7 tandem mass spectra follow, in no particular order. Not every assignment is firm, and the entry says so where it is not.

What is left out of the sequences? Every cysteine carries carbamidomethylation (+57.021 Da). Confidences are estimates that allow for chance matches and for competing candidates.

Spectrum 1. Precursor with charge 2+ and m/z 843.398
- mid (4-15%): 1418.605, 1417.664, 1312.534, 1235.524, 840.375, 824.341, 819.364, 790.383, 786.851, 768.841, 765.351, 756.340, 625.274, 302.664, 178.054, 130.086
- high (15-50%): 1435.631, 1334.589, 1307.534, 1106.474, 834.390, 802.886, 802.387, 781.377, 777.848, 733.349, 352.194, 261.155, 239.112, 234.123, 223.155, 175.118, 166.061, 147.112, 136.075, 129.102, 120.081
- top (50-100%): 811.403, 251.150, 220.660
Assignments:
147.112: y1
261.155: y2
840.375: y6
1106.474: y8
1235.524: y9
1334.589: y10
1435.631: y11
786.851: y12^2+
251.150: b2
352.194: b3
1312.534: b10
129.102: y1-H2O
130.086: y1-NH3
1418.605: y11-NH3
777.848: y12-H2O^2+
223.155: a2
834.390: precursor-H2O^2+
239.112: internal HT
Sequence: IHTVEHEWEELNK with a sodium ion in place of a proton (+21.982 Da) (unlocalised) (0.90)
Source protein: Heat shock protein 90 (PF3D7_0708400, Q8IC05)
Taxon: Plasmodium falciparum

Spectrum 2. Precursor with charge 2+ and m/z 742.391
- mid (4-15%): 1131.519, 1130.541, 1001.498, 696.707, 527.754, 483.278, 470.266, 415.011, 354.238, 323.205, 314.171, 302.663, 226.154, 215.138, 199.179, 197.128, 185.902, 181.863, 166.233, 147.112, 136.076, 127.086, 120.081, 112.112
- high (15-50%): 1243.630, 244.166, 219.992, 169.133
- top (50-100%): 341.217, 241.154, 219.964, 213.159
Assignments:
147.112: y1
244.166: y2
341.217: y3
470.266: y4
1001.498: y9
1130.541: y10
1243.630: y11
241.154: b2
354.238: b3
483.278: b4
226.154: y2-H2O
323.205: y3-H2O
213.159: a2
314.171: internal IEA
Sequence: [Delta:H(2)C(2)]-TLIEALDTMEPPK (0.80); alternatively something unlisted (0.20)

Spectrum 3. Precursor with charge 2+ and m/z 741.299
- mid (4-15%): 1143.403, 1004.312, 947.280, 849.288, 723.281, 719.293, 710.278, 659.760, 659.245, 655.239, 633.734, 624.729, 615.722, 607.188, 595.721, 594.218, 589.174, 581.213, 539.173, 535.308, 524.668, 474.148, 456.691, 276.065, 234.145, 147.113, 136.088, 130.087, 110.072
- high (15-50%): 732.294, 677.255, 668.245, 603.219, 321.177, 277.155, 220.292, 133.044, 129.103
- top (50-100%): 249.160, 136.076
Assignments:
147.113: y1
234.145: y2
321.177: y3
535.308: y5
603.219: y10^2+
659.760: y11^2+
277.155: b2
947.280: b7
129.103: y1-H2O
130.087: y1-NH3
594.218: y10-H2O^2+
1143.403: b9-H2O
249.160: a2
732.294: precursor-H2O^2+
133.044: immonium C(cam)
136.076: immonium Y
Sequence: YICDNQDTISSK + a calcium ion in place of two protons (+37.947 Da) (site open) (0.90)
Source protein: Albumin (ALB, P02769)
Taxon: Bos taurus

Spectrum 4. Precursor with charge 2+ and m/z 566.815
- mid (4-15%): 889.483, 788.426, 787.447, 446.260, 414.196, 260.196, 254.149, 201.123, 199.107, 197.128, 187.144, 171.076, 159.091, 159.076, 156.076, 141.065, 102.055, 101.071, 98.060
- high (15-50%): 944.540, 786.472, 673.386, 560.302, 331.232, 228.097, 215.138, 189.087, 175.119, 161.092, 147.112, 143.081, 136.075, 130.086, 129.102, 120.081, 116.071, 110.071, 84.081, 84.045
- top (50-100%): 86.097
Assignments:
147.112: y1
260.196: y2
331.232: y3
446.260: y4
560.302: y5
673.386: y6
786.472: y7
944.540: y9
189.087: b2
129.102: y1-H2O
130.086: y1-NH3
171.076: b2-H2O
228.097: b3-H2O
161.092: a2
141.065: internal TG-H2O
159.076: internal TG
187.144: internal TL-CO
197.128: internal TL-H2O
215.138: internal TL
414.196: internal LNN[Deamidated]A
84.081: immonium K-NH3
86.097: immonium L/I
Sequence: STGTLLNN[Deamidated]AIK (0.95)
Source protein: Alpha-2-macroglobulin (A2M, Q7SIH1)
Taxon: Bos taurus
Order not shown by the fragments: S1-T2, G3-T4

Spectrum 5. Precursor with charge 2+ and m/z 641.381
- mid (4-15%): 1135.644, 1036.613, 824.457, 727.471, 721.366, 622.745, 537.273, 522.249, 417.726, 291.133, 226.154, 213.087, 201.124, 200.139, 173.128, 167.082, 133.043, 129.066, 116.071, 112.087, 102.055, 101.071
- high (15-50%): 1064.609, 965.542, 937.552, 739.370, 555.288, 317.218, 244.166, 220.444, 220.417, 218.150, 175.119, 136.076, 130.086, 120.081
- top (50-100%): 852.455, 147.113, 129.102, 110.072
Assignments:
147.113: y1
218.150: y2
317.218: y3
727.471: y7
555.288: b4
739.370: b6
852.455: b7
965.542: b8
1064.609: b9
1135.644: b10
129.102: y1-H2O
130.086: y1-NH3
200.139: y2-H2O
201.124: y2-NH3
537.273: b4-H2O
721.366: b6-H2O
417.726: b7-H2O^2+
824.457: a7
937.552: a8
1036.613: a9
213.087: internal DP
101.071: immonium Q
112.087: immonium R-NH3
Sequence: [Acetyl]-LRQDPSLIVAK (0.80); alternatively something unlisted (0.20)

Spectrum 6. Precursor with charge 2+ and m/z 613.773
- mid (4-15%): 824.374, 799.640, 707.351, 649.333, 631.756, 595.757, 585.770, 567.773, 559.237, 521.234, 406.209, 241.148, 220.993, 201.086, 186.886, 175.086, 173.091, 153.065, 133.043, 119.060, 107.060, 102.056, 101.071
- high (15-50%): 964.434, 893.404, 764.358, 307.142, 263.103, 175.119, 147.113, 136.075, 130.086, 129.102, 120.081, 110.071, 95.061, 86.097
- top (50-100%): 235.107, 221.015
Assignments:
147.113: y1
307.142: y2
406.209: y3
521.234: y4
649.333: y5
764.358: y6
893.404: y7
964.434: y8
263.103: b2
129.102: y1-H2O
130.086: y1-NH3
235.107: a2
173.091: internal AE-CO
201.086: internal AE
102.056: immonium E
120.081: immonium F
133.043: immonium C(cam)
Sequence: DFAEDKDVCK (0.99)
Source protein: Albumin (ALB, P02769)
Taxon: Bos taurus
Order not shown by the fragments: D1-F2

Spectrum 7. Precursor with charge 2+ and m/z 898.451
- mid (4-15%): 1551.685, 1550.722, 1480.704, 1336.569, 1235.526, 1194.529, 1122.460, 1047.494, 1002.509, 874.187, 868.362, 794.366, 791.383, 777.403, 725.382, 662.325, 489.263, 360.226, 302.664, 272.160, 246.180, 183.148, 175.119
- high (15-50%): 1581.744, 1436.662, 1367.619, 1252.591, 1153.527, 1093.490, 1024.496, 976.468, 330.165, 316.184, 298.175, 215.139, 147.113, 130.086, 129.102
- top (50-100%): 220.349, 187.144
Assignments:
147.113: y1
246.180: y2
360.226: y3
489.263: y4
1024.496: y9
1153.527: y10
1252.591: y11
1367.619: y12
1480.704: y13
1581.744: y14
791.383: y14^2+
215.139: b2
316.184: b3
1093.490: b10
1194.529: b11
1436.662: b13
1550.722: b14
129.102: y1-H2O
130.086: y1-NH3
298.175: b3-H2O
187.144: a2
330.165: internal TLD
Sequence: TITLDVEPSDTIENVK and a sodium ion in place of a proton (+21.982 Da), position not fixed by the fragments (0.90)

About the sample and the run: The sample analysed here came from Plasmodium falciparum 3D7. Digestion was done with trypsin. The fragmentation method was HCD, and the measurements were made on Q Exactive HF.